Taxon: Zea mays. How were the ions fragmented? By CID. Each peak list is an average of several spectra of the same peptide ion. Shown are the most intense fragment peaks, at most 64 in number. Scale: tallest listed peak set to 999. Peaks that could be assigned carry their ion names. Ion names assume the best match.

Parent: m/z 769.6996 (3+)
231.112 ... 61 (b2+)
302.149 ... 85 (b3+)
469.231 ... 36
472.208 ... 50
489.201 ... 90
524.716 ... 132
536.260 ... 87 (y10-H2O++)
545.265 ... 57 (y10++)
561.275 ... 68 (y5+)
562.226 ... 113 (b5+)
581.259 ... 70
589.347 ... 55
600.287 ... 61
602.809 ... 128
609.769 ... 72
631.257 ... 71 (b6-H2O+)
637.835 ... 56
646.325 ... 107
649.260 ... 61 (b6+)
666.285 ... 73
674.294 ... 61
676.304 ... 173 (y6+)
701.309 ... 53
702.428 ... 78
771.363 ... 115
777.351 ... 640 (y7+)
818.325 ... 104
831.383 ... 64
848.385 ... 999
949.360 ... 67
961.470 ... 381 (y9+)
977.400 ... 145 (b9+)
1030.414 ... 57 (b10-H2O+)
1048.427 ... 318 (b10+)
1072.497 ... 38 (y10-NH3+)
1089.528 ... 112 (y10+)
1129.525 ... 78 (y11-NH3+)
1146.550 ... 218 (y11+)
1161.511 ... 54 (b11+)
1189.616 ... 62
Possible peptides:
1. VMAMESQAEALGQLATDDLEGK (prob. 0.99)
Mods: none | Calculated monoisotopic mass: 2306.0770 Da | Explained intensity: 53% | Bonds covered: 12 of 21